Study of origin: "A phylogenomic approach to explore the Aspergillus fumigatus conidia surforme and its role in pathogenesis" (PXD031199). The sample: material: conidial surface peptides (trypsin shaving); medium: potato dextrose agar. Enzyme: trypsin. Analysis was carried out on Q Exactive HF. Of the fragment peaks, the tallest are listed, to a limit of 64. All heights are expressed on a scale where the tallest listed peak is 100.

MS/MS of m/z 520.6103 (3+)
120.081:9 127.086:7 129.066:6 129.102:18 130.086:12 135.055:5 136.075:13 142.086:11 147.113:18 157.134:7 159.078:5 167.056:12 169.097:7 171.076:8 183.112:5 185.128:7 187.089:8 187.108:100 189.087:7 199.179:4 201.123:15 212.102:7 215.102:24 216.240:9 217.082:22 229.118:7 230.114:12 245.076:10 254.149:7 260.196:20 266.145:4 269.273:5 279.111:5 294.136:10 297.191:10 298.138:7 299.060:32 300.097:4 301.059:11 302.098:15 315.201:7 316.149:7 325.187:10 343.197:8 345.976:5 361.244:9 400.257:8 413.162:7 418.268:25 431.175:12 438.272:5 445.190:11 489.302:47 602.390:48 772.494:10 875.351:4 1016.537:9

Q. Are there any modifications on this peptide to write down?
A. The answer is no.

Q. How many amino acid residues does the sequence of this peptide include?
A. The peptide has 15 residues.

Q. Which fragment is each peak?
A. internal-AG 129.066, y1-H2O 129.102, y1-NH3 130.086, y1 147.113, internal-LA-CO 157.134, internal-GT 159.078, internal-LA 185.128, a2 187.108, internal-TD-CO 189.087, y4-NH3²⁺ 201.123, internal-AGT-H2O 212.102, b2 215.102, internal-TD 217.082, internal-DI 229.118, internal-AGT 230.114, internal-DE 245.076, y2 260.196, b3-H2O 298.138, internal-DEG 302.098, b3 316.149, internal-LAGT 343.197, y3 361.244, y4-H2O 400.257, b4-H2O 413.162, y4 418.268, b4 431.175, internal-TDID 445.190, y5 489.302, y6 602.390, y8 772.494

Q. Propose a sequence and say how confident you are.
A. DVTDIDEGILAGTLK
Match confidence: 99%